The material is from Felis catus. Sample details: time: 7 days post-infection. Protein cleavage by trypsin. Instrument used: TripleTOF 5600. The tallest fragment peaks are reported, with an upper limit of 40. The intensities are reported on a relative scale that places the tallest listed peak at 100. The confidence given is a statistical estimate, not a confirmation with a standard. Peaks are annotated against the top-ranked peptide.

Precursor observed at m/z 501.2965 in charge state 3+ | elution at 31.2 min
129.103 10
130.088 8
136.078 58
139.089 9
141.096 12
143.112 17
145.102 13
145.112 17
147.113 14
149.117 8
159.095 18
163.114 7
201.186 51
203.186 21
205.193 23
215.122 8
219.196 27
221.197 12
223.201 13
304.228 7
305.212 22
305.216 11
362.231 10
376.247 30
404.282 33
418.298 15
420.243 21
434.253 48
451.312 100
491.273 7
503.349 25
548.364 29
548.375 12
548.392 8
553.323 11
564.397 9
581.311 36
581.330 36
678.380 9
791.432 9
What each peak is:
y1 +K(itraq8)	451.312
y2 +P	548.375
b1 +(itraq8)-E	434.253
b2 +F	581.330
b3 +P	678.380
a2	553.323
imm(Y)	136.078
whole tag	305.216
Candidate sequences:
* (itraq8)-EFPLYPK(itraq8), probability 95%
Mods: an iTRAQ 8-plex tag on the N-terminus and an iTRAQ 8-plex tag on K7
Intensity explained: 34%
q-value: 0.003
Organism: Felis catus
Neutral mass: 1500.868 Da
Residues whose order the peaks leave open: L4-Y5